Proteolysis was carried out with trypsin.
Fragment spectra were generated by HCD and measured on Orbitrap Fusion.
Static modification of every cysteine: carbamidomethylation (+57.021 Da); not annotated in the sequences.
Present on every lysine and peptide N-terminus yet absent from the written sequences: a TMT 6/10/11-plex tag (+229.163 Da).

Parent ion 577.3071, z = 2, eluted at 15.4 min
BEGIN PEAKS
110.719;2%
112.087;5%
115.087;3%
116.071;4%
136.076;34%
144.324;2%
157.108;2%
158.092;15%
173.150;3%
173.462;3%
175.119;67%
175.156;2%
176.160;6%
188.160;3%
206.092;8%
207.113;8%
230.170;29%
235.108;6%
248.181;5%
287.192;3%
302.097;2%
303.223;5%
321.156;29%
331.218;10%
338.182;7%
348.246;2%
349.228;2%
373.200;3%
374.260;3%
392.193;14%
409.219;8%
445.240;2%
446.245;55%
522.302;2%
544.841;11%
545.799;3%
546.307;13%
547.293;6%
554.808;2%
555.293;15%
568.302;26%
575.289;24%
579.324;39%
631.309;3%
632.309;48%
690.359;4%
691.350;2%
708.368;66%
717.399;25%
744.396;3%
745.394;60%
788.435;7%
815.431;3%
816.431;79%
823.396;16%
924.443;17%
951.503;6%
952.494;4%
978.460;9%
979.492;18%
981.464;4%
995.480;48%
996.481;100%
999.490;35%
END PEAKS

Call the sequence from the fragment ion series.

Precursor record: m/z 577.3071 | charge 2+ | neutral mass 1152.600 Da.

The y ions, taken from the C-terminus, build up from water plus a proton (19.018):
y1 175.119: +156.101 = R
y2 338.182: +163.063 = Y
y3 409.219: +71.037 = A
y4 522.302: +113.083 = L/I
y5 579.324: +57.022 = G
y6 708.368: +129.044 = E
y7 823.396: +115.028 = D
Delta mass, final y ion to intact peptide (MH+): 330.21 = T with the terminal +229.16

Beginning at a proton (1.007), read the b ions from the N-terminus:
b1 331.218: +330.211 = T with the terminal +229.16
b2 446.245: +115.027 = D
b3 575.289: +129.044 = E
b4 632.309: +57.020 = G
b5 745.394: +113.085 = L/I
b6 816.431: +71.037 = A
b7 979.492: +163.061 = Y
How far from the last b ion to MH+ minus water? 156.10 = R

Record: peptide TDEGIAYR, matched; mass 1152.598 Da, calculated. Note that the steps do not separate L from I.

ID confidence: 99%
Matched peaks: 112.087 = imm R-NH3, 136.076 = imm Y, 157.108 = y1-H2O, 158.092 = y1-NH3, 175.119 = y1, 207.113 = internal-AY-CO, 230.170 = cleaved tag, 235.108 = internal-AY, 302.097 = internal-DEG, 303.223 = a1, 321.156 = y2-NH3, 331.218 = b1, 338.182 = y2, 392.193 = y3-NH3, 409.219 = y3, 446.245 = b2, 522.302 = y4, 547.293 = a3, 568.302 = precursor-H2O 2+, 575.289 = b3, 579.324 = y5, 632.309 = b4, 690.359 = y6-H2O, 708.368 = y6, 717.399 = a5, 745.394 = b5, 788.435 = a6, 816.431 = b6, 823.396 = y7, 951.503 = a7, 979.492 = b7